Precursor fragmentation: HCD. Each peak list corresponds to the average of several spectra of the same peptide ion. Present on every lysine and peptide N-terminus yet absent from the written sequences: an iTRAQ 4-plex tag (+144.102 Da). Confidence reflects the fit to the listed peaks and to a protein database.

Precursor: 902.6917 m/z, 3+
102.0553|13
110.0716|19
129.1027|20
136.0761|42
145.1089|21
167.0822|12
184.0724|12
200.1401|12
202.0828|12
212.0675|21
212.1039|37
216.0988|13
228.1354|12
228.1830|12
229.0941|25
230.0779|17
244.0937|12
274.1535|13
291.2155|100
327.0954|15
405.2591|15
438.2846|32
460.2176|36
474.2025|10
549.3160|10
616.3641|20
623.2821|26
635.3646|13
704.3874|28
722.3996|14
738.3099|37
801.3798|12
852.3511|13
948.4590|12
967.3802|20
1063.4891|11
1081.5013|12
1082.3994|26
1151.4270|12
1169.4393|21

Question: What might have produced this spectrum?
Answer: EGEYDNDDSPNFDEDSS(+79.97)QFK - 0.90 or EGEYDNDDSPNFDEDS(+79.97)SQFK - 0.10

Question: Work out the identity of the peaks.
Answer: 291.22: y1, 136.08: Y immonium, 212.10: int(PN), 738.31: b5, 460.22: b3, 438.28: y2, 1082.40: b8, 623.28: b4, 145.11: tag ion, 1169.44: b9, 967.38: b7, 230.08: int(DN), 722.40: y5-H3PO4, 635.36: y4-H3PO4, 102.06: E immonium, 852.35: b6, 274.15: b1, 202.08: int(DN-CO), 1151.43: b9-H2O, 1081.50: y8-H3PO4, 474.20: int(PNFD), 549.32: y3-NH3